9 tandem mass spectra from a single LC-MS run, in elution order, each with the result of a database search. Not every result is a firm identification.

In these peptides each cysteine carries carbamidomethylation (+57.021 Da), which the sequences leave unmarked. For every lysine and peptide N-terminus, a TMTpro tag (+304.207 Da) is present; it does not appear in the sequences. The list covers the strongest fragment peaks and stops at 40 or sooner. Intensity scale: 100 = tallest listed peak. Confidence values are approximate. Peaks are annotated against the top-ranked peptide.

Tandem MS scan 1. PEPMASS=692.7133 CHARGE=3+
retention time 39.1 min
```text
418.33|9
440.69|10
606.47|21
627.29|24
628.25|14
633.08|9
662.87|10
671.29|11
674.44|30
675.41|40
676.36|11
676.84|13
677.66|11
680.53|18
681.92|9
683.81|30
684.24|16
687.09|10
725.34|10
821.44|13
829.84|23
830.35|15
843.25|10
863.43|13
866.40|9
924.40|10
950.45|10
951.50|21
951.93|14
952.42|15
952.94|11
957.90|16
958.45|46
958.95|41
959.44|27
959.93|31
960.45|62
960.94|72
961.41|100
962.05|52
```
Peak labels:
y6	627.29
y8^2 +PR	440.69
y15^2	829.84
b1 +I	418.33
b5	821.44
b10^2	725.34
b13^2 +PGQ	866.40
b6-H2O	950.45
b15^2 or b6-NH3	951.50
parent-H2O^3	687.09
Peptide call: ISQSTFNNPRPGQLGR
P(correct): 90%
Alternative assignments: none close
Error: -0.8 ppm
Protein: Nuclear receptor coactivator 2 (NCOA2, Q15596)
Protein positions: 865-880
Observed mass: 2075.118 Da
Residues whose order the peaks leave open: S2-T5, F6-N8, P9-R10, P11-Q13, L14-R16

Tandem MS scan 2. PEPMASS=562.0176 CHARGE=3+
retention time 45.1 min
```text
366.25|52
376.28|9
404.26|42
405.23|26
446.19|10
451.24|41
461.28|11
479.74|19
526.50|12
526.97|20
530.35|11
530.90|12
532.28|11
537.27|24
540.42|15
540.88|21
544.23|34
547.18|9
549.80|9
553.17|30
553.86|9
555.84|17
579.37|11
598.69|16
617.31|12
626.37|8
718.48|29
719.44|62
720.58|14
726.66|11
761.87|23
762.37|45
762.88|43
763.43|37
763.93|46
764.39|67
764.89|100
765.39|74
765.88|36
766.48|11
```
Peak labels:
y1 +K	451.24
y2 +Q	579.37
b1 +R	461.28
b7^2	553.17
b8^2 +Q	617.31
b2-H2O	540.42
a2	530.35
Peptide call: RPGLTYLQK
P(correct): 45%
Alternative assignments: LERLAAQFK, probability 5%
More than one peptide fits the precursor and some of the fragments.
Observed mass: 1683.031 Da

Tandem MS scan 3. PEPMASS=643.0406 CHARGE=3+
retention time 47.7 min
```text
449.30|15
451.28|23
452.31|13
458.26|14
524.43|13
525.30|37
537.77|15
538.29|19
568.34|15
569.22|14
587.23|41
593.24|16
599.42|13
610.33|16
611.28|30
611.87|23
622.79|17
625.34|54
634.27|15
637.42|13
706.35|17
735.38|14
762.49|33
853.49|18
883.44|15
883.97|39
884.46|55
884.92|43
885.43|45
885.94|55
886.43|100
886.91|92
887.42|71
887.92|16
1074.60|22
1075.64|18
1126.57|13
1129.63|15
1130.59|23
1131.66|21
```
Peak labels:
y4	458.26
y7 +PSK	1074.60
y7^2	538.29
y8^2 +F	611.28
b2 +CQ	593.24
b3 +I	706.35
b4 +F	853.49
b7^2 +PSK	735.38
y7 M+1	1075.64
Peptide call: CQIFPSKPVSR
P(correct): 90%
Alternative assignments: none close
Error: -0.3 ppm
Protein: Protein cereblon (CRBN, Q96SW2)
Protein positions: 205-215
Observed mass: 1926.100 Da
Residues whose order the peaks leave open: C1-Q2, P5-K7, P8-R11

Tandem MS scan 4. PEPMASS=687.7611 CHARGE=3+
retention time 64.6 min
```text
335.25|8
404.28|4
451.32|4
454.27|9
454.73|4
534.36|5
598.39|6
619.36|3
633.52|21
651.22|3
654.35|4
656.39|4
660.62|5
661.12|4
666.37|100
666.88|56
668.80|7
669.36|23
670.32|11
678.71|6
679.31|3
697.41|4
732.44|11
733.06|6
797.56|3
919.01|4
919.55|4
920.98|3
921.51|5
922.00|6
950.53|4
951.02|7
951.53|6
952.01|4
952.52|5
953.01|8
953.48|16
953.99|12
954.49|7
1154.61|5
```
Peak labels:
y1 +K	451.32
y2 +M[Oxidation]	598.39
y3 +V	697.41
y7	1154.61
b1 +V	404.28
b3^2 +AK	454.27
b6^2 +PNF	633.52
b8^2 +VV	732.44
Peptide call: VAKPNFVVM[Oxidation]K
P(correct): 90%
Alternative assignments: none close
Error: -1.1 ppm
Protein: N-alpha-acetyltransferase 35, NatC auxiliary subunit (NAA35, Q5VZE5)
Protein positions: 686-695
Observed mass: 2060.261 Da
Residues whose order the peaks leave open: A2-K3, P4-F6

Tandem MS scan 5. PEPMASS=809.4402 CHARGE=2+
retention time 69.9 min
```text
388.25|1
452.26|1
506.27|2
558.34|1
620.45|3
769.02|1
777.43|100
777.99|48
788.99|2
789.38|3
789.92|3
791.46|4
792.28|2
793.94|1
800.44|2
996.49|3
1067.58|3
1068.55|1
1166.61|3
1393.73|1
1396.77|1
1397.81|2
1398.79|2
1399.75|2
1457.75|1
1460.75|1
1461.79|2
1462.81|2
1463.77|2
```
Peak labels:
y9	996.49
y10 +A	1067.58
y11 +V	1166.61
y10 M+1	1068.55
Peptide call: M[Oxidation]VAGANFYIVGR
P(correct): 90%
Alternative assignments: none close
Error: -0.7 ppm
Protein: Bifunctional 3'-phosphoadenosine 5'-phosphosulfate synthase 1 (PAPSS1, O43252)
Protein positions: 511-522
Observed mass: 1616.866 Da
Residues whose order the peaks leave open: G4-R12

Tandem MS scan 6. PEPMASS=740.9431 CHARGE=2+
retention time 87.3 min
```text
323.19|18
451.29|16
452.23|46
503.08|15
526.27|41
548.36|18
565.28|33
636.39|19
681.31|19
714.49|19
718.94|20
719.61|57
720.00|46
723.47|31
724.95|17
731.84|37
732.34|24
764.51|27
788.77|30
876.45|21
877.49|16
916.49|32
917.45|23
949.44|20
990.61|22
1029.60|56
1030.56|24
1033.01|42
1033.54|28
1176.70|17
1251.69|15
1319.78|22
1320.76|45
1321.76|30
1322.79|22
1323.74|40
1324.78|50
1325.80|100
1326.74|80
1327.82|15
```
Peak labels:
y8	916.49
y9 +I	1029.60
b1 +F	452.23
b2 +I	565.28
b3 +A	636.39
b4 +Q	764.51
b8-NH3	1176.70
parent-H2O^2	731.84
y8 M+1	917.45
y9 M+1	1030.56
Peptide call: FIAQLQTSIR
P(correct): 99%
Alternative assignments: none close
Error: -1.2 ppm
Protein: Polyamine-modulated factor 1 (PMF1, Q6P1K2)
Protein positions: 80-89
Observed mass: 1479.872 Da
Residues whose order the peaks leave open: L5-R10

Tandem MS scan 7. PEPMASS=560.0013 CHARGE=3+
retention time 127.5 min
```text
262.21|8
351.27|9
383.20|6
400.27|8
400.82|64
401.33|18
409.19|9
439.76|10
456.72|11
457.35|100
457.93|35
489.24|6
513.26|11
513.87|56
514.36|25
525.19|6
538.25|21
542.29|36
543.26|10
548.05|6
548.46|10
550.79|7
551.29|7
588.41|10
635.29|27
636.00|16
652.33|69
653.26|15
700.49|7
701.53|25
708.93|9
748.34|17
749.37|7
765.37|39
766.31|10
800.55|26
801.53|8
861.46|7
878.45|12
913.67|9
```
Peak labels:
y2 +SR	262.21
y3 +M[Oxidation]	409.19
y4 +E	538.25
y5 +N	652.33
y6 +L	765.37
y6^2	383.20
y7 +L	878.45
y7^2	439.76
b3 +IAV	588.41
b4 +L	701.53
b4^2	351.27
b5 +V	800.55
b5^2	400.82
b6 +L	913.67
b6^2	457.35
b7^2 +L	513.87
b10^2 +NEM[Oxidation]	708.93
y6-NH3	748.34
y7-NH3	861.46
y5-NH3 or b9^2	635.29
y5 M+1	653.26
y6-NH3 M+1	749.37
y6 M+1	766.31
b5 M+1	801.53
Peptide call: IAVLVLLNEM[Oxidation]SR
P(correct): 99%
Alternative assignments: none close
Error: +0.1 ppm
Protein: Anaphase-promoting complex subunit 5 (ANAPC5, Q9UJX4)
Protein positions: 35-46
Observed mass: 1676.982 Da
Residues whose order the peaks leave open: I1-V3, S11-R12

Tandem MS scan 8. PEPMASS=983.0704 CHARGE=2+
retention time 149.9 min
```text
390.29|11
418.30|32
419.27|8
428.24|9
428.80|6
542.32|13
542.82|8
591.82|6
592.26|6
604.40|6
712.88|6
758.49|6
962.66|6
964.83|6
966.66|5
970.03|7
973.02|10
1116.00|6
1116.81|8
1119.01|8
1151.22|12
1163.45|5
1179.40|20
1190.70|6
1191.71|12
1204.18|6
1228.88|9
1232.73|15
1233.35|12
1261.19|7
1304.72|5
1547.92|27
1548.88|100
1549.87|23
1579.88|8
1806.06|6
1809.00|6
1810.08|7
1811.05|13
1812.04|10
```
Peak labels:
y11	1190.70
y14 +PFL	1547.92
b1 +L	418.30
b4-NH3	758.49
a1	390.29
b1 M+1	419.27
Peptide call: LPFLSSSNLSLDVLR
P(correct): 60%
Alternative assignments: IRGSSGTLSRINMLR, probability 10%
More than one peptide fits the precursor and some of the fragments.
Observed mass: 1964.126 Da

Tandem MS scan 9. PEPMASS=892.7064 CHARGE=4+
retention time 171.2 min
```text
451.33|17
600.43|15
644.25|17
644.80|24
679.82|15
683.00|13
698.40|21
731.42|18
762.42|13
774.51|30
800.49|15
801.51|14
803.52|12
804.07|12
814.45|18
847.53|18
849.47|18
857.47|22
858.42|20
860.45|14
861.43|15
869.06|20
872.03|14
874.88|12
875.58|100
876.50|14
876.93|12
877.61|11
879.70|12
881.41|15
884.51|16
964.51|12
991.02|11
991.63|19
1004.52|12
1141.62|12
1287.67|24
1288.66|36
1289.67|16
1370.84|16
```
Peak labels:
y8	1004.52
y11 +PGE	1287.67
y12^2 +A	679.82
b18^2	991.02
y16-H2O^2	872.03
Peptide call: ALALGASTVM[Oxidation]MGSLLAATTEAPGEYFFSDGIR
P(correct): 30%
Alternative assignments: ALALGASTVMM[Oxidation]GSLLAATTEAPGEYFFSDGIR, probability 30%
The fragments leave the site open.
Observed mass: 3566.796 Da

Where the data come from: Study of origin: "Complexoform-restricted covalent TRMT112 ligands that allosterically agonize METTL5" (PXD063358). Sample species: Homo sapiens. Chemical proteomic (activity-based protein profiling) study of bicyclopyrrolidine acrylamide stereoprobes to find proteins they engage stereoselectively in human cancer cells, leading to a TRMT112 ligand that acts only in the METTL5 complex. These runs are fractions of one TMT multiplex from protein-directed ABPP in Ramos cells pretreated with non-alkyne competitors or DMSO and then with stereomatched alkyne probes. Enzyme: trypsin. Fragment ions were generated by CID. Fragment masses are of low resolution, good to about 0.5 m/z.